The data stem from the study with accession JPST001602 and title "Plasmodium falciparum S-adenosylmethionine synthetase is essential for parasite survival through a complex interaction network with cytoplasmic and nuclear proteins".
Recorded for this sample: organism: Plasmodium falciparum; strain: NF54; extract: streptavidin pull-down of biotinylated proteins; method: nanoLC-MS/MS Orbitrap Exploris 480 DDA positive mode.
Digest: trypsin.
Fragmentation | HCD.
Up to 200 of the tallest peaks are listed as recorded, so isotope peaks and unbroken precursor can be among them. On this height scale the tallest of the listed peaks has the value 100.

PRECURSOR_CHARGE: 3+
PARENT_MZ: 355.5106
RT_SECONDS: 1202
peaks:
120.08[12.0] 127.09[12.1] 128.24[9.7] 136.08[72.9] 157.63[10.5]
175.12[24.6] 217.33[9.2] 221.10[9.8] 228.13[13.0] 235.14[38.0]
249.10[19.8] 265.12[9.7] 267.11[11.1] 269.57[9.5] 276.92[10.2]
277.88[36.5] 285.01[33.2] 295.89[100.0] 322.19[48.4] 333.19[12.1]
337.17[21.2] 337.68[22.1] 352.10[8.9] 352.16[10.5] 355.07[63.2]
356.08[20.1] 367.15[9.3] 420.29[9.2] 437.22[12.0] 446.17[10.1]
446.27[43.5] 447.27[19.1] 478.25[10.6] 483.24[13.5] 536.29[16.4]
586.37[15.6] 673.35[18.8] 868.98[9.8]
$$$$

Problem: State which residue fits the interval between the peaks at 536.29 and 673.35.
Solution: They sit 137.06 apart, and that matches histidine (H) (residue mass 137.06).

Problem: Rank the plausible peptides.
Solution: VYEHVDFR
Estimated confidence: 0.99

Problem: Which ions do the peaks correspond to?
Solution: 120.08 (immonium F); 136.08 (immonium Y); 175.12 (y1); 235.14 (a2); 265.12 (b4^2); 322.19 (y2); 337.17 (y5^2); 352.16 (int(HVD)); 437.22 (y3); 483.24 (y7^2); 536.29 (y4); 673.35 (y5)

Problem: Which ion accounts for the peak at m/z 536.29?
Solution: m/z 536.29: y4, the last 4 residues (VDFR), charge 1+.

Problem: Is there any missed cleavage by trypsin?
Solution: No missed cleavages.